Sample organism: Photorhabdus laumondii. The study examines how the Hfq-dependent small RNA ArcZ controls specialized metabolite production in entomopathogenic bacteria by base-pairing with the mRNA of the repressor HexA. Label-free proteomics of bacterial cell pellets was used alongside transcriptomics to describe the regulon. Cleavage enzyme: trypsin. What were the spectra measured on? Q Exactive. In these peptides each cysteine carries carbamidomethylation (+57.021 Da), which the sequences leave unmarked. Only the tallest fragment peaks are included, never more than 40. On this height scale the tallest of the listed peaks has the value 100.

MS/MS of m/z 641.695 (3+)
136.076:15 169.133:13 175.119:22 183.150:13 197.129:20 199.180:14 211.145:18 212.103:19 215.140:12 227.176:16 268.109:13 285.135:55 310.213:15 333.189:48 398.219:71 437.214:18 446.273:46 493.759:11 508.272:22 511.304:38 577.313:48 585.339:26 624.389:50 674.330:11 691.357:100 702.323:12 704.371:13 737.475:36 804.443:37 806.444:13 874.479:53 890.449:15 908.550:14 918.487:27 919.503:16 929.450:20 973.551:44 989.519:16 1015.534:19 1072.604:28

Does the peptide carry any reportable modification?
No reportable modification.

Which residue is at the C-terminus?
R, arginine.

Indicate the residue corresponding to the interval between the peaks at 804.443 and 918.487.
A difference of 114.044 is observed; it matches asparagine (N), residue mass 114.043.

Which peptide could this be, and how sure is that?
  FHILLLNGPNLNMLGTR, 0.99

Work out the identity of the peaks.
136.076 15 ?
169.133 13 ?
175.119 22 y_1+
183.150 13 ?
197.129 20 ?
199.180 14 internal IL-CO
211.145 18 ?
212.103 19 internal PN
215.140 12 ?
227.176 16 internal IL
268.109 13 ?
285.135 55 b_2+
310.213 15 ?
333.189 48 y_3+
398.219 71 b_3+
437.214 18 ?
446.273 46 y_4+
493.759 11 ?
508.272 22 y_9++
511.304 38 b_4+
577.313 48 y_5+
585.339 26 ?
624.389 50 b_5+
674.330 11 y_6-NH3+
691.357 100 y_6+
702.323 12 ?
704.371 13 ?
737.475 36 b_6+
804.443 37 y_7+
806.444 13 ?
874.479 53 ?
890.449 15 ?
908.550 14 ?
918.487 27 y_8+
919.503 16 y_8+ M+1
929.450 20 ?
973.551 44 ?
989.519 16 ?
1015.534 19 y_9+
1072.604 28 ?
Probable second peptide in the scan: LPVVGLITEWR (2+, m/z 641.88): b_2+ 211.145, b_3+ 310.213, y_5+ 704.371, y_7+ 874.479, y_8+ 973.551, y_9+ 1072.604